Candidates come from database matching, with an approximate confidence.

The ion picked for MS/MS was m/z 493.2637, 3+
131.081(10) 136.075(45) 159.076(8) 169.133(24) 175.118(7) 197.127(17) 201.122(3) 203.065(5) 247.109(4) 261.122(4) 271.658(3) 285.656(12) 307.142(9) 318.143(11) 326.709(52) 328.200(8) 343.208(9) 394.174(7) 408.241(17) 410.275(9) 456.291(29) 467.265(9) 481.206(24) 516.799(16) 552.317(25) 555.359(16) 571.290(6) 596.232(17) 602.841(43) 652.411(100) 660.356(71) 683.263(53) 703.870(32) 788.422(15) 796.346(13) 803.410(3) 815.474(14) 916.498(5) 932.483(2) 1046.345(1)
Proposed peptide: ASDTAVIRFENVR
Match probability: 0.99
Chemical formula: C63H104N20O21; Calculated mass: 1476.7685 Da; Error: +0.5 ppm; Explained intensity: 30%; Cleavages seen: 7 of 12; Organism: Mycolicibacterium smegmatis
Peak identities:
- 131.081: a2
- 159.076: b2
- 175.118: y1
- 467.265: y7++
- 516.799: y8++
- 552.317: y9++
- 602.841: y10++
- 660.356: y11++
- 703.870: y12++
- 803.410: y6-NH3
- 916.498: y7-NH3
Probable second peptide in the scan: C(+57.02)LKAPILSDSSC(+57.02)K, 3+, precursor 493.58. Ions: y2 307.142, y3 394.174, y4 481.206, y5 596.232, y6 683.263, y7 796.346

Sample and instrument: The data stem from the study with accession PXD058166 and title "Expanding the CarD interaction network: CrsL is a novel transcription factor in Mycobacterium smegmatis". Sample from Mycolicibacterium smegmatis. Sample conditions: material: cells; genotype: CarD-FLAG; treatment: anhydrotetracycline induction; dose: 1 ng/mL anhydrotetracycline; time: stationary phase (24 h); medium: Middlebrook 7H9 with 0.2% glycerol and 0.05% Tween 80; extract: anti-FLAG immunoprecipitation eluate. Protein digestion was performed with trypsin. Mass spectrometer Orbitrap Fusion Lumos, fragmentation HCD.